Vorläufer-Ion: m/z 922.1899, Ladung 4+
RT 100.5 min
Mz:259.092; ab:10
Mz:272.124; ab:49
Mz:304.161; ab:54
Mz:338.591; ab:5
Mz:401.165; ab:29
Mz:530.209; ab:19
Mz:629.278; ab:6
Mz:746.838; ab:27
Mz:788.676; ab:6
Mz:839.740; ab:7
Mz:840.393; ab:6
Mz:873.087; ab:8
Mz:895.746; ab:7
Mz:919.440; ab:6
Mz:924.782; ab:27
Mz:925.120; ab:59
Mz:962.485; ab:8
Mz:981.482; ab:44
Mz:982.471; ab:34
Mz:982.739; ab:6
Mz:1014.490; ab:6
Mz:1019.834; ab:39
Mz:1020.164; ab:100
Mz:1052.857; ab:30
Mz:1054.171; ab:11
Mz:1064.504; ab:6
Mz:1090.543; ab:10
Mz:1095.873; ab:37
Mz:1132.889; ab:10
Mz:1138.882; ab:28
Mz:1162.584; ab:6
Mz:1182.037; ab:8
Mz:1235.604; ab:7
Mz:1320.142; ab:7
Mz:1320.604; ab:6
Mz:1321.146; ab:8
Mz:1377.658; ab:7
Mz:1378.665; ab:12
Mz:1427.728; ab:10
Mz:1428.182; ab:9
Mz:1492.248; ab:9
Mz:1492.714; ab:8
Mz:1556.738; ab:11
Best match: [+42.0106]-SAAEEVDGLGVVRPHYGSVLDNERLTAEEMDER (0.90)
Modified residues: acetylation on the N-terminus
Mass error: -0.6 ppm
Intensity explained: 77%
Backbone bonds with an ion: 11 of 32
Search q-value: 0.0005
Precursor neutral mass: 3684.730 Da
Residues the ladder does not order: S1-A3, G10-V12, R13-Y16, G17-D21, N22-D31, E32-R33
Fragment annotation:
* 1020.16 = y27(3+)+i
* 925.12 = y24(3+)+i
* 304.16 = y2
* 272.12 = b3
* 981.48 = y26(3+)
* 1019.83 = y27(3+)
* 1095.87 = y29(3+)
* 982.47 = y17(2+)
* 1052.86 = y28(3+)
* 401.17 = b4
* 1138.88 = y30(3+)
* 746.84 = y12(2+)
* 924.78 = y24(3+)
* 530.21 = b5
* 259.09 = EE internal
* 962.49 = y25(3+)
* 1377.66 = y24-H2O(2+)
* 839.74 = y21(3+)
* 629.28 = b6

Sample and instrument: Species: Mus musculus. Digest: trypsin. Tandem mass spectra were obtained on Orbitrap Exploris 480 by means of HCD fragmentation.